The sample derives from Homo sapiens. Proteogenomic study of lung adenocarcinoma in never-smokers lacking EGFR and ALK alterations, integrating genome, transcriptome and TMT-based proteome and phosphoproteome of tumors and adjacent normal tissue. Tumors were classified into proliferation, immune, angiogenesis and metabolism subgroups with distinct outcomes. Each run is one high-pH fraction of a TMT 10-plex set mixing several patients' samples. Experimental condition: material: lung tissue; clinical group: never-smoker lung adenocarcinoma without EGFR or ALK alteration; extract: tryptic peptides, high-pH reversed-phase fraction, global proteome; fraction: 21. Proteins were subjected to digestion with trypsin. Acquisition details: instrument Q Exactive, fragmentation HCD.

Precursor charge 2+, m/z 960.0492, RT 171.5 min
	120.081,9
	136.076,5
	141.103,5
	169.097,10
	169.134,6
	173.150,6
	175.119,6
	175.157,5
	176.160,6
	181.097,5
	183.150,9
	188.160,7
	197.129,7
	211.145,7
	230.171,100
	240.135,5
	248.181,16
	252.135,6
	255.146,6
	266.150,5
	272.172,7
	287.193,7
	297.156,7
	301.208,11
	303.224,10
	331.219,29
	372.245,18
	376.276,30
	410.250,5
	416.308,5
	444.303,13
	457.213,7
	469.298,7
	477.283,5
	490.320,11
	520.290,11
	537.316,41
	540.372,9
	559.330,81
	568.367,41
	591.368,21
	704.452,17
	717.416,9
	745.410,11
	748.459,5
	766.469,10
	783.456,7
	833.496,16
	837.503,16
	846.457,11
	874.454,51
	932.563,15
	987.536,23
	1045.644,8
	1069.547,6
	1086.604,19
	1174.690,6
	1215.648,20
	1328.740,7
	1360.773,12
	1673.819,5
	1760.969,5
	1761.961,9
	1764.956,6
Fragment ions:
  376.276 y1 +K(+229.16)
  490.320 y2 +N
  591.368 y3 +T
  704.452 y4 +L
  833.496 y5 +E
  932.563 y6 +V
  1045.644 y7 +I
  1174.690 y8 +E
  1360.773 y9 +W
  331.219 b1 +(+229.16)-T
  444.303 b2 +L
  559.330 b3 +D
  745.410 b4 +W
  874.454 b5 +E
  987.536 b6 +I
  1086.604 b7 +V
  1215.648 b8 +E
  1328.740 b9 +L
  303.224 a1
  416.308 a2
  717.416 a4
  846.457 a5
  230.171 tag ion
Candidates, best first: {"(+229.16)-TLDWEIVELTNK(+229.16)": "near certain, 99%"}
Modifications: a TMT 6/10/11-plex tag on the N-terminus and a TMT 6/10/11-plex tag on K12
Theoretical neutral mass: 1918.0817 Da
Bond coverage: 11 of 11
Taxon: Homo sapiens